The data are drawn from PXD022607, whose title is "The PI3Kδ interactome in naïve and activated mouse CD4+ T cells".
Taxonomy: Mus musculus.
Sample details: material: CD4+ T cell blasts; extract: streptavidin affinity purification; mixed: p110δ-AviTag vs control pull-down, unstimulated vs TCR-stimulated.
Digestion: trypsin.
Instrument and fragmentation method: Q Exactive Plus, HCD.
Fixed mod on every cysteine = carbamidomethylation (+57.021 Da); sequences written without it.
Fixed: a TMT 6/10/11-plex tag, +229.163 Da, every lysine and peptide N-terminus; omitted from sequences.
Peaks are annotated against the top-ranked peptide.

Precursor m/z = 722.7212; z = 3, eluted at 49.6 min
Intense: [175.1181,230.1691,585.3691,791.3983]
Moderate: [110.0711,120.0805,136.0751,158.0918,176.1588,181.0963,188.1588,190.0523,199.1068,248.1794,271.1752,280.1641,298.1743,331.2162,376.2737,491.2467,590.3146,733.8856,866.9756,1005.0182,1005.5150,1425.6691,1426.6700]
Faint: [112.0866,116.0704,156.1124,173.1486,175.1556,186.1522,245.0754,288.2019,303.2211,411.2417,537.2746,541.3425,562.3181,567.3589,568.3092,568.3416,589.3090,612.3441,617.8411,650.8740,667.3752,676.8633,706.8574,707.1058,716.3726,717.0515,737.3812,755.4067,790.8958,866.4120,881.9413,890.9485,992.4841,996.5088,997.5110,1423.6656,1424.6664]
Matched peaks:
175.1181,y1 +R
288.2019,y2 +L
585.3691,y5 +PTV
650.8740,y9^2
331.2162,b1 +T
491.2467,b2 +C
590.3146,b3 +V
737.3812,b4 +F
612.3441,b6^2 +EK
676.8633,b7^2 +E
733.8856,b8^2 +N
791.3983,b9^2 +D
158.0918,y1-NH3
271.1752,y2-NH3
567.3589,y5-H2O
568.3416,y5-NH3
881.9413,b11-NH3^2
303.2211,a1
562.3181,a3
717.0515,precursor-NH3^3
181.0963,int PT-H2O
199.1068,int PT
280.1641,int PTV-H2O
298.1743,int PTV
716.3726,int KEND
112.0866,imm R-NH3
120.0805,imm F
230.1691,intact tag
Likeliest peptide: TCVFEKENDPTVLR [firm]
Mass error: -6.4 ppm
Share of listed intensity explained: 66%
Cleavages seen: 11 of 13
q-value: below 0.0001
Organism: Mus musculus
Measured neutral mass: 2165.142 Da
Order not shown by the fragments: P10-V12